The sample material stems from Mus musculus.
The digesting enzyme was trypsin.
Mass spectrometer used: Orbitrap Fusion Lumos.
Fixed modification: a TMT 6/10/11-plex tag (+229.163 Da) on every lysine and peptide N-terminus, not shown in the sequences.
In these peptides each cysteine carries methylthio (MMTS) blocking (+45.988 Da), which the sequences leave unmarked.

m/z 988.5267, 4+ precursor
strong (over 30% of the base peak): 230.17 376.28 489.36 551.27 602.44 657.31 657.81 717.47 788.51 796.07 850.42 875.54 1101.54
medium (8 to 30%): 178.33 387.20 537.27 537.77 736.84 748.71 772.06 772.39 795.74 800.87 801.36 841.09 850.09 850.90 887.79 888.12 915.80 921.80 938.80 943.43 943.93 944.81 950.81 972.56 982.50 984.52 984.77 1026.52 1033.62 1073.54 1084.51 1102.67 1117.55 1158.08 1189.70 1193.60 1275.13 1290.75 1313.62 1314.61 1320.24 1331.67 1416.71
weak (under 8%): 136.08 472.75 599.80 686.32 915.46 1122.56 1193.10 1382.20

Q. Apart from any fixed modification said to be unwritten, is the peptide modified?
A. Yes; deamidation on Q1.

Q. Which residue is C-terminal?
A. K, lysine.

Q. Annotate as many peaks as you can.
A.
376.28,y1
489.36,y2
657.81,b9^2 13C
602.44,y3
717.47,y4
657.31,b9^2
551.27,b7^2
230.17,cleaved tag
875.54,y6
788.51,y5
1101.54,b7
772.39,b17^3 13C
1193.60,b18^2 13C
943.93,b15^2 13C
1314.61,b9 13C
850.09,b19^3
795.74,b18^3
1189.70,y9
1290.75,y10
1313.62,b9
1102.67,y8
800.87,b12^2
1033.62,y15^2
1073.54,a7
972.56,y7-NH3
772.06,b17^3
943.43,b15^2
387.20,b4^2
1084.51,b7-NH3
887.79,b20^3
1416.71,b22-NH3^2
599.80,b8^2
136.08,imm. Y
1193.10,b18^2

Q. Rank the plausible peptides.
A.
1. Q[Deamidated]REEQAEPDGTEVADKAAYLTSLNSADLLK	0.95